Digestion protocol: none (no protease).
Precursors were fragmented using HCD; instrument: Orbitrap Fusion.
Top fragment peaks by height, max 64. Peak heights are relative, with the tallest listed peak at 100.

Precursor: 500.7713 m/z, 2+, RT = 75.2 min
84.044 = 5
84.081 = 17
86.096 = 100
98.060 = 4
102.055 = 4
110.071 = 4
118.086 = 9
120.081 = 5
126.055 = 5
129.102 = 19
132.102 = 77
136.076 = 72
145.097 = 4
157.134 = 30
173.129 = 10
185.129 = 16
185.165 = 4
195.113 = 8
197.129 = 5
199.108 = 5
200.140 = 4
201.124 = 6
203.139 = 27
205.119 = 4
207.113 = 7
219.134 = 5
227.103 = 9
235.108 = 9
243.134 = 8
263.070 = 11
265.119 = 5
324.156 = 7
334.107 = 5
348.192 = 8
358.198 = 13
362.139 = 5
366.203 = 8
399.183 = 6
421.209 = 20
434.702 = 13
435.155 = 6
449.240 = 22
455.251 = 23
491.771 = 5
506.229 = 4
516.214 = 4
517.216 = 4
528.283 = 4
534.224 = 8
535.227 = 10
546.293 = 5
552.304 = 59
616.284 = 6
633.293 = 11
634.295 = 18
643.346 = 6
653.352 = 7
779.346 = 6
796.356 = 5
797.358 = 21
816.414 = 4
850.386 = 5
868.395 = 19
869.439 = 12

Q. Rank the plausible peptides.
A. ALYTPPPEI [confident]

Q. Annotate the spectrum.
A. 86.096 = imm L/I, 132.102 = y1, 136.076 = imm Y, 552.304 = y5, 157.134 = a2, 455.251 = y4, 449.240 = b4, 421.209 = int. PPPE, 185.129 = b2, 358.198 = y3, 869.439 = b8, 227.103 = int. PE, 348.192 = b3, 195.113 = int. PP, 243.134 = y2-H2O, 324.156 = int. PPE, 653.352 = y6, 643.346 = b6, 265.119 = int. YT, 84.044 = imm E-H2O, 546.293 = b5, 491.771 = p-H2O^2, 199.108 = int. TP, 102.055 = imm E, 528.283 = b5-H2O, 816.414 = y7
Likely co-fragmented peptide: TAM[Oxidation]DVVYAL (2+), giving 203.139 = y2, 366.203 = y3, 435.155 = b4, 534.224 = b5, 633.293 = b6, 796.356 = b7